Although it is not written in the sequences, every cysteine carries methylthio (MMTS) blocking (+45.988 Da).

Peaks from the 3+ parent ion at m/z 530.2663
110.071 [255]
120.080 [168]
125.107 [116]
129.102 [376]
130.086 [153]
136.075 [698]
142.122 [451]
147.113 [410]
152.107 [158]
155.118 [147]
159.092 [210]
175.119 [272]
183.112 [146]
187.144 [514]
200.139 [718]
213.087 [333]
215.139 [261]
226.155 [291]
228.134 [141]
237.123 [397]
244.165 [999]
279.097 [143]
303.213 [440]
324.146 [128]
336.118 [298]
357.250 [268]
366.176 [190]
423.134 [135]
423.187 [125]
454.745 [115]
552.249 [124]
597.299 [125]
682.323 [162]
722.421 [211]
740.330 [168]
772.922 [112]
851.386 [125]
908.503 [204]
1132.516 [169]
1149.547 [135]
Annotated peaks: 147.113 y1+, 244.165 y2+, 357.250 y3+, 722.421 y6+, 908.503 y7+, 215.139 b2+, 129.102 y1-H2O+, 130.086 y1-NH3+, 226.155 y2-H2O+, 187.144 a2+, 279.097 internal-YD, 324.146 internal-WH, 336.118 internal-YDG, 366.176 internal-HLD, 110.071 imm. H, 136.075 imm. Y, 159.092 imm. W
Candidates, best first: {"LTYDGMWHLDIPK": "high, 99%"}
Elemental formula: C74H109N17O20S | Monoisotopic mass: 1587.7755 Da | Matched intensity: 53% | Backbone bonds with an ion: 6 of 12 | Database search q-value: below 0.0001 | Organism: Diaphorina citri | Stretches of unproven order: L1-T2, Y3-M6, H8-D10

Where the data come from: Sample source (organism): Diaphorina citri. Protein cleavage by trypsin. MS/MS acquired on Q Exactive.